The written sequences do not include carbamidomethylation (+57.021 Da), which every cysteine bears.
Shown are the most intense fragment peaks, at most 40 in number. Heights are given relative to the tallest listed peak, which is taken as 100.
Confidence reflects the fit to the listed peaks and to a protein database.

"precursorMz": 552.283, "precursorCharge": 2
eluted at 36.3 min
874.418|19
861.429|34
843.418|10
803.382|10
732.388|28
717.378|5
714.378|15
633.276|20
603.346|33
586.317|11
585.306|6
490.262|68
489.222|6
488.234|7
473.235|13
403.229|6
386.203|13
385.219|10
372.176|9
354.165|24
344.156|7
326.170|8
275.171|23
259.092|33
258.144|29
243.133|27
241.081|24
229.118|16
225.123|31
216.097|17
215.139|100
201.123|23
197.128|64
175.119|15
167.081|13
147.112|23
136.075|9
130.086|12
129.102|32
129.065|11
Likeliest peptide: ELEEISQQK
Certainty: high
Elemental formula: C46H78N12O19; Calculated monoisotopic mass: 1102.5506 Da; Bonds covered: 7 of 8; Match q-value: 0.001; Source protein: Vacuolar protein sorting-associated protein 54 (VPS54, Q9P1Q0); Taxon: Homo sapiens; Stretches of unproven order: E1-L2
Explained peaks:
mz,ion
129.102,y(1)-H2O
130.086,y(1)-NH3
147.112,y(1)
201.123,internal IS
215.139,a(2)
216.097,internal SQ
225.123,b(2)-H2O
241.081,internal EE-H2O
243.133,b(2)
258.144,y(2)-NH3
259.092,internal EE
275.171,y(2)
344.156,internal SQQ
354.165,b(3)-H2O
372.176,b(3)
385.219,y(3)-H2O
386.203,y(3)-NH3
403.229,y(3)
473.235,y(4)-NH3
490.262,y(4)
586.317,y(5)-NH3
603.346,y(5)
714.378,y(6)-H2O
732.388,y(6)
843.418,y(7)-H2O
861.429,y(7)

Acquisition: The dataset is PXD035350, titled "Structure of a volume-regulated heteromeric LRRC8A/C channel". The study covers Homo sapiens and Mus musculus. The digestion used trypsin. The instrument used was Orbitrap Exploris 480.